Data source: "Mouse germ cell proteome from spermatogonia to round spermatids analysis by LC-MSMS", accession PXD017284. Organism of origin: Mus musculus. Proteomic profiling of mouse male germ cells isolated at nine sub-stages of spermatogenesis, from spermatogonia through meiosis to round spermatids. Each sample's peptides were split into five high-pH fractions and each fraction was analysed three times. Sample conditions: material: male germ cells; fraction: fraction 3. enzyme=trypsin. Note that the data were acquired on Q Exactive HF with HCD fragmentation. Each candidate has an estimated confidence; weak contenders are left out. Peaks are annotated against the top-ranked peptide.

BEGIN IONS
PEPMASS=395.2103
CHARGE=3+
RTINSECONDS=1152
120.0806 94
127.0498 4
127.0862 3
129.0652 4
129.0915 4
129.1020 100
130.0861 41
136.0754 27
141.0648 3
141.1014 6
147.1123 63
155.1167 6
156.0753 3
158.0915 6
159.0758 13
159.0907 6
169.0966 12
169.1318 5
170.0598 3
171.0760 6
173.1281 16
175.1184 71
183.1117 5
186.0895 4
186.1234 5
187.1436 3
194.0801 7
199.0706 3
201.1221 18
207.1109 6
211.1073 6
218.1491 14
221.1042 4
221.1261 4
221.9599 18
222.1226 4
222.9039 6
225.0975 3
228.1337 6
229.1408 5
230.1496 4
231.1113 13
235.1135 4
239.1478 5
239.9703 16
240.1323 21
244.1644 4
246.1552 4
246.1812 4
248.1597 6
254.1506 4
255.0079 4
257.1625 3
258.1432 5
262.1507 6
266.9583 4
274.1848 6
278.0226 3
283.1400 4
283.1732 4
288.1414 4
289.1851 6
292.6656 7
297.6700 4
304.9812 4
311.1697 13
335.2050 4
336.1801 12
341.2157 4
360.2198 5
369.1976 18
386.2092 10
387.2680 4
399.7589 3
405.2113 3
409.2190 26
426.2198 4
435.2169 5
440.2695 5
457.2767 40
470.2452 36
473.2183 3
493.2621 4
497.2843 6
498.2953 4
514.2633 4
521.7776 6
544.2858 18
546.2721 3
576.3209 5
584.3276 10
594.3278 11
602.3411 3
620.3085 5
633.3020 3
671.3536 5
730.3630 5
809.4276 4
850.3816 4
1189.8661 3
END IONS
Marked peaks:
y1 +K: 147.1123
y2 +A: 218.1491
y3 +A: 289.1851
y4 +A: 360.2198
y5 +P: 457.2767
y5++: 229.1408
y6 +H: 594.3278
y6++: 297.6700
y8 +SQ: 809.4276
y8++: 405.2113
b2 +VQ: 228.1337
y1-H2O: 129.1020
y1-NH3: 130.0861
y2-NH3: 201.1221
b2-NH3: 211.1073
internal-PAA: 240.1323
internal-PAAA: 311.1697
imm(F): 120.0806
Proposed sequence: VQFSQHPAAAK, probability 0.99
Modifications: none; Monoisotopic mass: 1182.6146 Da; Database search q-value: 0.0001; From protein: Peptide-N(4)-(N-acetyl-beta-glucosaminyl)asparagine amidase (Ngly1, Q9JI78); Residues whose order the peaks leave open: V1-Q2, S4-Q5